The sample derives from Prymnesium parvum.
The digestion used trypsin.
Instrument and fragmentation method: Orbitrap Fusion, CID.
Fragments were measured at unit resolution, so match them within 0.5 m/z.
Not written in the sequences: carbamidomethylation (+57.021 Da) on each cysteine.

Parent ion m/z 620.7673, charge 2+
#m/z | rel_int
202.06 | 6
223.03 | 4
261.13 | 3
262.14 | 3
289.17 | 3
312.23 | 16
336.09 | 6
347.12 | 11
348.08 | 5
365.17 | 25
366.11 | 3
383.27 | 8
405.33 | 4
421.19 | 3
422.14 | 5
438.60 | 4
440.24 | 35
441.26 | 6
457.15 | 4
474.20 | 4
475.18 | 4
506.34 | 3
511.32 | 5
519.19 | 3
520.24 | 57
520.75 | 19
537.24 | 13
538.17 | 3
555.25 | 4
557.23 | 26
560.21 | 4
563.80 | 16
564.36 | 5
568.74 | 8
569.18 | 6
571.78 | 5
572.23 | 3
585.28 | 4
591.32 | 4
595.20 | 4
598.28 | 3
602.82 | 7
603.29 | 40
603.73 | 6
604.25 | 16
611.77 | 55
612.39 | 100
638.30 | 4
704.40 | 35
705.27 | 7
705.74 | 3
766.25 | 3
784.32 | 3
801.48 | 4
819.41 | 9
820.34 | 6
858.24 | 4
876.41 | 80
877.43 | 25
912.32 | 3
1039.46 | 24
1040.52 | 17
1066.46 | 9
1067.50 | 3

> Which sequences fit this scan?
NSYGDTYGAHR
Reliability: 99%

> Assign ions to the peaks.
202.06 b_2, 312.23 y_2, 347.12 b_3-H2O, 365.17 b_3, 383.27 y_3, 422.14 b_4, 440.24 y_4, 441.26 y_4 13C, 519.19 b_5-H2O, 520.24 y_9^2+ or b_5-NH3, 537.24 b_5, 538.17 b_5 13C, 563.80 y_10^2+, 585.28 y_5-H2O, 603.29 y_5, 611.77 p-H2O^2+, 638.30 b_6, 704.40 y_6, 705.27 y_6 13C, 784.32 b_7-NH3, 819.41 y_7, 820.34 y_7 13C, 876.41 y_8, 877.43 y_8 13C, 912.32 b_9-NH3, 1039.46 y_9, 1040.52 y_9 13C, 1066.46 b_10, 1067.50 b_10 13C

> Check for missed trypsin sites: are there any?
None.

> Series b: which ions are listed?
b2, b3, b4, b5, b6 and b10.